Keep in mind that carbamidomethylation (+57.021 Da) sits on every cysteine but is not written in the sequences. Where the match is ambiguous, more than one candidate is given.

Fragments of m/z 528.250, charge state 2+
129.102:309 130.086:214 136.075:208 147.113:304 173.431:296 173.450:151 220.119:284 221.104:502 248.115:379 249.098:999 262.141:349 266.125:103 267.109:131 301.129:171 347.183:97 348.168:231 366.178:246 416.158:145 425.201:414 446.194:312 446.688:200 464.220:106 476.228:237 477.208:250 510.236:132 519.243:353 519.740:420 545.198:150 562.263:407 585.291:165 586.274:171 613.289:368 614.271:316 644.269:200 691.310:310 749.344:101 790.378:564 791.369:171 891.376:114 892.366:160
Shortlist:
1) QHVEHYDK (very high)
Mods: none
Calculated mass: 1054.4832 Da
Intensity explained: 80%
Backbone bonds with an ion: 7 of 7
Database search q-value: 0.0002
Protein: Centrosomal protein of 72 kDa (Cep72, Q9D3R3)
Location: 572-579
Organism: Mus musculus
Stretches of unproven order: none
Peak labels:
129.102 309 y1-H2O
130.086 214 y1-NH3
136.075 208 Imm-Y
147.113 304 y1
173.431 296 unassigned
173.450 151 unassigned
220.119 284 unassigned
221.104 502 unassigned
248.115 379 b2-H2O
249.098 999 b2-NH3
262.141 349 y2
266.125 103 b2
267.109 131 int(EH)
301.129 171 int(HY)
347.183 97 b3-H2O
348.168 231 b3-NH3
366.178 246 int(HVE)
416.158 145 int(HYD)
425.201 414 y3
446.194 312 b7-H2O++
446.688 200 b7-NH3++
464.220 106 y7++
476.228 237 b4-H2O
477.208 250 b4-NH3
510.236 132 unassigned
519.243 353 precursor-H2O++
519.740 420 precursor-NH3++
545.198 150 int(EHYD)
562.263 407 y4
585.291 165 unassigned
586.274 171 unassigned
613.289 368 b5-H2O
614.271 316 b5-NH3
644.269 200 unassigned
691.310 310 y5
749.344 101 unassigned
790.378 564 y6
791.369 171 unassigned
891.376 114 b7-H2O
892.366 160 b7-NH3

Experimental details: The sample under study is from Mus musculus. Testis lysate IP with SLX/SLXL1 antibody on protein A Dynabeads, on-bead trypsin digestion, C18 desalting, nano LC (C18 50 cm, 180 min gradient), Orbitrap Fusion, data-dependent CID. Sample conditions: material: testis lysate; treatment: SLX/SLXL1 antibody immunoprecipitation. Digestion was done with trypsin. Fragmentation type: HCD.